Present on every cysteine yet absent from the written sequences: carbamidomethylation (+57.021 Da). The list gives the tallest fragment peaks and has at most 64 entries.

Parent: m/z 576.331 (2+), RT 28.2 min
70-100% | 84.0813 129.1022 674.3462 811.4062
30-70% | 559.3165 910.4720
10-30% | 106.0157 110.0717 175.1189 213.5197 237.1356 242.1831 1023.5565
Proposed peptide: KLVHDIAAER - 99%
Modified residues: none
Formula: C50H86N16O15
Fragment matches: 175.12 y1; 559.32 y5; 674.35 y6; 811.41 y7; 910.47 y8; 1023.56 y9; 242.18 b2; 237.14 int(VH); 84.08 Imm-K-NH3; 110.07 Imm-H

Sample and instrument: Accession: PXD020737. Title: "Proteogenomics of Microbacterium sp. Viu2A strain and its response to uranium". Biological source: Microbacterium sp. Sample conditions: strain: Viu2A. Proteolytic enzyme: trypsin. Source instrument: Q Exactive HF.